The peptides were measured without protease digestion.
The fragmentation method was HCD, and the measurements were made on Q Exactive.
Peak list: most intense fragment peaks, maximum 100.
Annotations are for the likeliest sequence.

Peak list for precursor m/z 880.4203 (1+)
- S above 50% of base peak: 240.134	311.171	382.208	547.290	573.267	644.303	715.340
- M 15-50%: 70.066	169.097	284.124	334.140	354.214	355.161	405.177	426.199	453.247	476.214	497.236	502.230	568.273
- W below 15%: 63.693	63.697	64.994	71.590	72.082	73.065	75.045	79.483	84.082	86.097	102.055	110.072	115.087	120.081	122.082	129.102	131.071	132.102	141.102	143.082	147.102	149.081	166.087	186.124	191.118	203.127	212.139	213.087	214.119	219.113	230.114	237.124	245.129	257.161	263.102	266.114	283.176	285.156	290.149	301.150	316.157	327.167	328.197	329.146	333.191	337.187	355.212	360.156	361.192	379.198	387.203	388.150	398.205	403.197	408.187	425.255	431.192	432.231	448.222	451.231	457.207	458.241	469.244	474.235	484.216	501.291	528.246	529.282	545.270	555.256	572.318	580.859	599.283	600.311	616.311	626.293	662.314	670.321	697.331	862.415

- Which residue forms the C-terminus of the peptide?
  Phenylalanine, written F.

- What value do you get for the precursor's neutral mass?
  The neutral mass is 879.413 Da, from (m/z − 1.00728) × 1.

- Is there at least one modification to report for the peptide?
  None.

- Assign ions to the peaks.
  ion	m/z
y1	166.087
y2	237.124
y4	379.198
y6	547.290
y7	662.314
b2	219.113
b3	334.140
b4	431.192
b5	502.230
b6	573.267
b7	644.303
b8	715.340
y3-H2O	290.149
b5-H2O	484.216
b6-H2O	555.256
b7-H2O	626.293
b8-H2O	697.331
a2	191.118
a4	403.197
a5	474.235
a6	545.270
a7	616.311
precursor-H2O	862.415
int(AAA)	214.119
int(PAA)	240.134
int(DPA)	284.124
int(AAAA)	285.156
int(PAAA)	311.171
int(DPAA)	355.161
int(FDP)	360.156
int(PAAAA)	382.208
immonium P	70.066
immonium F	120.081

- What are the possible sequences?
  AFDPAAAAF (99%)

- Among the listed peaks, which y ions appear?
  y1, y2, y4, y6 and y7.

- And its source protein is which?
  Transcription factor Spi-B (SPIB, Q01892), residues 60 to 68.

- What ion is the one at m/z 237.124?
  m/z 237.124 = y2; the last 2 residues (AF), charge 1+.